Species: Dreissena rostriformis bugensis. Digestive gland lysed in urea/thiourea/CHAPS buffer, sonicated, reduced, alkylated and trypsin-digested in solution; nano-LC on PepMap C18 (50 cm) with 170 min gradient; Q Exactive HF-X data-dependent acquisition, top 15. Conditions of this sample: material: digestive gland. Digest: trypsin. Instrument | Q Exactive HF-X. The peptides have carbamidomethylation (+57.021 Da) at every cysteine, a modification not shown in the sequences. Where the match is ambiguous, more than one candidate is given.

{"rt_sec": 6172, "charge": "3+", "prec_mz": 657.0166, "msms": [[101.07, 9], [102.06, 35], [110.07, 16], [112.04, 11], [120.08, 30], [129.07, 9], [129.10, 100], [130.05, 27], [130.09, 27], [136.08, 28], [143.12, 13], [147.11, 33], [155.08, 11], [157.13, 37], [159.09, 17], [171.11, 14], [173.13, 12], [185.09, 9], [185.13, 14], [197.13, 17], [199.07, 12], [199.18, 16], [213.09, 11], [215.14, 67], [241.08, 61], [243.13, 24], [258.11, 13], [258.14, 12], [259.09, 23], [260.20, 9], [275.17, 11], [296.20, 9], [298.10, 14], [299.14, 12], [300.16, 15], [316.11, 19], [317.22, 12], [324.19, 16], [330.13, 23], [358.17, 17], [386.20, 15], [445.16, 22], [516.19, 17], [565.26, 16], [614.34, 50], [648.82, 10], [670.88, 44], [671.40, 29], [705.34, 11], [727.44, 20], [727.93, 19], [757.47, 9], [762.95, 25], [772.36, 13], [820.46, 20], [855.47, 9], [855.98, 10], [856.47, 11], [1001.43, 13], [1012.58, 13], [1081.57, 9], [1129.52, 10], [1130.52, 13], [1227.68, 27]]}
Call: [Acetyl]-SEADALLSQNQRPSIGLK
Match probability: 99%
Modified residues: acetylation on the N-terminus
Elemental formula: C83H141N25O30
Calculated mass: 1968.0276 Da
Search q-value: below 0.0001
Source protein: Uncharacterized protein (DPMN_087999, A0A9D4QW14)
Peak annotations: 129.10: y1-H2O, 241.08: b2-H2O, 614.34: y11 2+, 670.88: y12 2+, 102.06: a1, 147.11: y1, 1227.68: y11, 130.09: y1-NH3, 130.05: b1, 762.95: y14 2+, 259.09: b2, 330.13: b3, 445.16: b4, 820.46: y15 2+, 727.44: y13 2+, 316.11: internal EAD, 516.19: b5, 300.16: internal DAL, 298.10: internal EAD-H2O, 258.11: internal ADA, 1012.58: y9, 258.14: internal SIG, 317.22: y3, 855.98: y16 2+, 101.07: imm Q, 260.20: y2